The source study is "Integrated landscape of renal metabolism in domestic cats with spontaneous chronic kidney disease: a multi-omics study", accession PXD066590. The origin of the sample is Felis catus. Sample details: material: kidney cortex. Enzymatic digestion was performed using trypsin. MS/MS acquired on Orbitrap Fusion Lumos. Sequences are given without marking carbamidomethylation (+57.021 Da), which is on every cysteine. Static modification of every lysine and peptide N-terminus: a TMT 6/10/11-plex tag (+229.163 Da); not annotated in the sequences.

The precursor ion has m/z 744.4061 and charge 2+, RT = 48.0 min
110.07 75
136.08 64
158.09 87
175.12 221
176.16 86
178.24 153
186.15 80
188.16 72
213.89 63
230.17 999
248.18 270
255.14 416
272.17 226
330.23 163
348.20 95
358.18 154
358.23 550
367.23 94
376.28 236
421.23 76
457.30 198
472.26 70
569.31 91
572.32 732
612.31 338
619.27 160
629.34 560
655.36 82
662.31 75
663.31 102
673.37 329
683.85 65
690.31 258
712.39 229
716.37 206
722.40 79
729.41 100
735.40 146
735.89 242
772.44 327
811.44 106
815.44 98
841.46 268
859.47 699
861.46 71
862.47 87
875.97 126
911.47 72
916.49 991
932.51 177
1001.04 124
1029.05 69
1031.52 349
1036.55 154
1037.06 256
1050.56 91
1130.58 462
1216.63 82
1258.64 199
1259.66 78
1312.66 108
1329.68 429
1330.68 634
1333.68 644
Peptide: QVDTVSPPYPR (confident, 99%)
Formula: C64[13C]4H107N16[15N]O20 | Matched intensity: 61% | Backbone bonds with an ion: 8 of 10 | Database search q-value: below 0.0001 | Species: Felis catus
Ions assigned: intact tag = 230.17, y_8 = 916.49, b_3 = 572.32, b_6 = 859.47, y_5 = 629.34, b_1 = 358.23, y_10 = 1130.58, y_2-NH3 = 255.14, y_9 = 1031.52, y_5-NH3 = 612.31, b_4 = 673.37, b_5 = 772.44, b_6-H2O = 841.46, prec-NH3²⁺ = 735.89, y_2 = 272.17, y_1 = 175.12, y_6 = 716.37, b_2 = 457.30, a_1 = 330.23, internal-PPY = 358.18, b_8-NH3 = 1036.55, prec-H2O²⁺ = 735.40, y_7 = 815.44, y_1-NH3 = 158.09, b_4-H2O = 655.36, immonium Y = 136.08